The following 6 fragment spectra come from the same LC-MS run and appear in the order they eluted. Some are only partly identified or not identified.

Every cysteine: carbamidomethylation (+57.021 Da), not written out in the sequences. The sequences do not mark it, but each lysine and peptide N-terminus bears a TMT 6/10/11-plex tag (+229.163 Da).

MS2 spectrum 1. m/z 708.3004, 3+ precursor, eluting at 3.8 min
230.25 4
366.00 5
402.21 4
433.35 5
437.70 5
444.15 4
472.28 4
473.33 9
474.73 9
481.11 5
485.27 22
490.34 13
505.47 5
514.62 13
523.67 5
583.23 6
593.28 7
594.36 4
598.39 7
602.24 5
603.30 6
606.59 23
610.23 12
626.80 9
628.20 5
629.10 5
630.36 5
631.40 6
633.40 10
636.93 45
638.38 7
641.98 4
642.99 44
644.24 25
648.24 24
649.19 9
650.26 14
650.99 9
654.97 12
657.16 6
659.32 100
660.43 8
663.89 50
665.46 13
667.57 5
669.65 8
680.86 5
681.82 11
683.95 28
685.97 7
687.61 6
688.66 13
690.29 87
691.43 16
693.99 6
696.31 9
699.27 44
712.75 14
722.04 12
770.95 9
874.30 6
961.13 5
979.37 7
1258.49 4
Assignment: GDT(ph)PGHATPGHGGATSS(ph)AR (prob. 40%); GDT(ph)PGHATPGHGGATS(ph)SAR (prob. 35%); GDT(ph)PGHATPGHGGAT(ph)SSAR (prob. 15%)
Fragment ions, assuming the first: 437.70 is b6^2+, 473.33 is b7^2+, 474.73 is b8-98^2+, 485.27 is b3-98, 490.34 is y11-98^2+, 626.80 is b17^3+, 631.40 is y7-98, 669.65 is b11^2+, 693.99 is y14^2+, 712.75 is b14-98^2+, 722.04 is y16-98^2+ or y15^2+, 770.95 is y16^2+, 874.30 is b6, 979.37 is y11-98

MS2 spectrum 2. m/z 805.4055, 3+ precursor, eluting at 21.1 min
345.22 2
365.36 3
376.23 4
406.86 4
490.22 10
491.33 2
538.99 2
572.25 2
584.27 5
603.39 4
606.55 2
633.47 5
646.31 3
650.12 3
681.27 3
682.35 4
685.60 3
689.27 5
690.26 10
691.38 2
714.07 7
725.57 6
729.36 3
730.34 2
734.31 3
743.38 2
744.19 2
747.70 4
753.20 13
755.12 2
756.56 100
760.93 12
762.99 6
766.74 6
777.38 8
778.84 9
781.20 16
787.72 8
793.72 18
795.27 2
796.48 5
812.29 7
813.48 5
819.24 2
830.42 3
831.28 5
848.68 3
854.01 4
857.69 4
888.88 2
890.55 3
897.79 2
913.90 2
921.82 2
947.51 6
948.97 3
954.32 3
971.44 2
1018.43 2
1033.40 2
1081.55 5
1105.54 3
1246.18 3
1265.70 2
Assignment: NRENS(ph)PSSQSAGLSSINK (prob. 80%); NRENSPSS(ph)QSAGLSSINK (prob. 10%); NRENSPS(ph)SQSAGLSSINK (prob. 10%)
Fragment ions, assuming the first: 376.23 is y1, 406.86 is b5-98^2+, 490.22 is y2, 491.33 is y2 isotope, 603.39 is y3, 690.26 is y4, 691.38 is y4 isotope, 714.07 is b12-98^2+, 734.31 is b11^2+, 753.20 is y13^2+, 762.99 is b12^2+, 777.38 is y5, 812.29 is b5-98, 857.69 is b15-98^2+, 890.55 is y6, 947.51 is y7, 1018.43 is y8, 1105.54 is y9

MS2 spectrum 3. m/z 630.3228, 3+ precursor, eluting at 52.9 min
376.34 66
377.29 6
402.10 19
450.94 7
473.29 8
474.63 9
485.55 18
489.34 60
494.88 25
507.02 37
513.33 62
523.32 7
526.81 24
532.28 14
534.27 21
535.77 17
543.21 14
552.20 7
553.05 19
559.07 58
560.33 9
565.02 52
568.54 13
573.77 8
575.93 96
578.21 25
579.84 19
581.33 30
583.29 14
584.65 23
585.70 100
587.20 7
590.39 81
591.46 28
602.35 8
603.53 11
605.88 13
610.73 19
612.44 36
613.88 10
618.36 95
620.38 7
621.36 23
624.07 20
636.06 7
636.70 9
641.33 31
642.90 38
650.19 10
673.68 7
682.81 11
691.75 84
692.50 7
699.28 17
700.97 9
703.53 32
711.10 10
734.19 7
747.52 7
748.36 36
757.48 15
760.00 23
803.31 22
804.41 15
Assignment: HS(ph)SIS(ph)PSTLTLK (prob. 60%); HSS(ph)IS(ph)PSTLTLK (prob. 35%)
Fragment ions, assuming the first: 376.34 is y1, 377.29 is y1 isotope, 450.94 is b6-98^2+, 489.34 is y2, 494.88 is y7^2+, 523.32 is b3-98, 534.27 is b2, 543.21 is b7^2+, 590.39 is y3, 591.46 is y3 isotope, 621.36 is b3, 700.97 is b10^2+, 703.53 is y4, 757.48 is b11^2+

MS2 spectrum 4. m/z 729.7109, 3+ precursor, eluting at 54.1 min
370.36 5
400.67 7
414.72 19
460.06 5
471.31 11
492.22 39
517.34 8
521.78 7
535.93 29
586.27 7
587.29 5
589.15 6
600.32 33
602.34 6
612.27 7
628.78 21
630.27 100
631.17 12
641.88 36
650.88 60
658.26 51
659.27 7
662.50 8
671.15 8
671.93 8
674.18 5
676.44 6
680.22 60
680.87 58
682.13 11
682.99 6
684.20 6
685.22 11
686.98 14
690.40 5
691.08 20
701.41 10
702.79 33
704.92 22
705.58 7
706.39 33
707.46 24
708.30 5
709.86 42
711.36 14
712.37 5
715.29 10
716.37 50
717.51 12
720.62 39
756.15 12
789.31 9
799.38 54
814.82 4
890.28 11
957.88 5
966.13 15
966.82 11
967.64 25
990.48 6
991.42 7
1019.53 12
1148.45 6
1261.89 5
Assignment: KLQLEETMPS(ph)PYGR (prob. 90%); KLQLEET(ph)MPSPYGR (prob. 10%)
Chemical formula: C88[13C]8H158N21[15N]2O30PS | Calculated mass: 2186.1212 Da
Fragment ions, assuming the first: 414.72 is b3^2+, 471.31 is b4^2+, 492.22 is y4, 535.93 is b5^2+, 600.32 is b6^2+, 641.88 is b7-18^2+, 650.88 is b7^2+, 658.26 is y6-98, 680.22 is y11^2+, 716.37 is b8^2+, 756.15 is y6 or b9-18^2+, 789.31 is y7-98, 799.38 is b10-98^2+, 957.88 is b13-98^2+, 1019.53 is y9-98, 1148.45 is y10-98

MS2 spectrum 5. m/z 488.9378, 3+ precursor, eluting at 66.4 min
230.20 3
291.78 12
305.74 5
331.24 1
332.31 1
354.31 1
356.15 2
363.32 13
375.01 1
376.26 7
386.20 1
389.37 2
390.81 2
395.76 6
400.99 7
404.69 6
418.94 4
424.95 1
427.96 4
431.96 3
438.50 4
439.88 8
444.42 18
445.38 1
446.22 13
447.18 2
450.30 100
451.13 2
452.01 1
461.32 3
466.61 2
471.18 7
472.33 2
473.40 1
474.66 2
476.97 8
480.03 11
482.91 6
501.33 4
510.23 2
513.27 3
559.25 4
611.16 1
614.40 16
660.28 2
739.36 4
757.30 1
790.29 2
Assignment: TIS(ph)PPTLGTLR (prob. 98%)
Chemical formula: C59[13C]4H111N15[15N]O21P | Calculated mass: 1463.7952 Da
Fragment ions: 389.37 is y3, 404.69 is b6-98^2+, 427.96 is y8^2+, 444.42 is b2, 445.38 is b2 isotope, 446.22 is y4, 447.18 is y4 isotope, 461.32 is b7-98^2+, 513.27 is b3-98

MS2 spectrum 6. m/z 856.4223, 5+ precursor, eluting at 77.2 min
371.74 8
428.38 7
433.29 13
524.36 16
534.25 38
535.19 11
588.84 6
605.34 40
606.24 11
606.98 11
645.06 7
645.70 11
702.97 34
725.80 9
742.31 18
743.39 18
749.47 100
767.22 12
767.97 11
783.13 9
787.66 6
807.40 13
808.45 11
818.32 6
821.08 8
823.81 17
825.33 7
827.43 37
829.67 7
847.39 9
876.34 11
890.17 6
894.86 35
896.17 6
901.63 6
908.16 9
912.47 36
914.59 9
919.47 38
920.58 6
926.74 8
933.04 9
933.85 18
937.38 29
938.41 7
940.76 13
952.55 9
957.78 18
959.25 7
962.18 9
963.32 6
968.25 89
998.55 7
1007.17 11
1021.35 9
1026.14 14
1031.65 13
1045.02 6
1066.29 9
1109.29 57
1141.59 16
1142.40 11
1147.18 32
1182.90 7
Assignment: TPFKDEIDEFANS(ph)PSEDKEESMEIHATGK (prob. 70%); TPFKDEIDEFANSPS(ph)EDKEESMEIHATGK (prob. 15%); TPFKDEIDEFANSPSEDKEES(ph)MEIHATGK (prob. 15%)
Fragment ions, assuming the first: 371.74 is y5^2+, 433.29 is y2, 524.36 is b5^2+, 534.25 is y3, 535.19 is y3 isotope, 588.84 is b6^2+, 605.34 is y4, 606.24 is y4 isotope, 702.97 is b8^2+, 742.31 is y5, 749.47 is y16^3+, 876.34 is b11^2+, 914.59 is b4-18, 968.25 is b13-98^2+, 1031.65 is y14^2+, 1109.29 is b15^2+, 1147.18 is b24-98^3+

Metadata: This one is from Homo sapiens. Sample conditions: strain: HEK293T; material: cells; extract: phosphopeptide enrichment (Fe-NTA); fraction: 6. Enzyme: trypsin. Peptides were fragmented with CID and the spectra were recorded on Orbitrap Fusion Lumos. Expect fragment mass errors of up to 0.5 m/z.